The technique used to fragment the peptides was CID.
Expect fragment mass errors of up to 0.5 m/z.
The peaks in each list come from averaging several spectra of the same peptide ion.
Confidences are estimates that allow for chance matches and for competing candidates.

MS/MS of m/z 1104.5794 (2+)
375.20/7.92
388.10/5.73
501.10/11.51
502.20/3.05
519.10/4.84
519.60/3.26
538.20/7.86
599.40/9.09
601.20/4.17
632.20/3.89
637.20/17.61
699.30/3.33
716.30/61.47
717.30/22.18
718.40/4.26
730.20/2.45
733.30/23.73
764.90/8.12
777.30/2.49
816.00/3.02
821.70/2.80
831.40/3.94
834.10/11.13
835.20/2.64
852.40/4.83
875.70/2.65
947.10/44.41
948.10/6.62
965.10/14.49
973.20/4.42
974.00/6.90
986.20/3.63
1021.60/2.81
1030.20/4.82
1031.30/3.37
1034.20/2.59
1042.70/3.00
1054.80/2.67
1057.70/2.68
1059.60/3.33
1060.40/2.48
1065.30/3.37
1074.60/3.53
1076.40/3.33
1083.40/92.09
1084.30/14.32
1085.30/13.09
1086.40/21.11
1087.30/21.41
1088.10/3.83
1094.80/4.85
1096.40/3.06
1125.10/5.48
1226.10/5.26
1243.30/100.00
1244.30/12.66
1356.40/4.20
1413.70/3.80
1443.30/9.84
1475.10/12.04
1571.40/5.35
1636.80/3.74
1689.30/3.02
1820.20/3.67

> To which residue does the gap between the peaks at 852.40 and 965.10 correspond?
The distance between the peaks is 112.70, which fits the residue mass of leucine or isoleucine (L/I), 113.08.

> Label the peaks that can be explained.
388.10 y3 +NVR; 519.10 y4 +M; 632.20 y5 +I; 733.30 y6 +T; 986.20 y9 +PGV; 1083.40 y10 +P; 1243.30 y11 +C[Carbamidomethyl]; 1356.40 y12 +I; 1443.30 y13 +S; 538.20 b5; 637.20 b6 +V; 852.40 b8 +QS; 965.10 b9 +I; 501.10 y4-H2O; 716.30 y6-NH3; 1065.30 y10-H2O; 834.10 b8-H2O; 947.10 b9-H2O; 717.30 y6-NH3 isotope; 948.10 b9-H2O isotope; 1084.30 y10 isotope; 1244.30 y11 isotope

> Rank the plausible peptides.
Q[Gln->pyro-Glu]LLAEVQSIC[Carbamidomethyl]PPGVTIMNVR
How sure: 0.99
Not ruled out: none found

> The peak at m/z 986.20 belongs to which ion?
The signal at m/z 986.20 is annotated y9: the last 9 residues (PGVTIMNVR), charge 1+.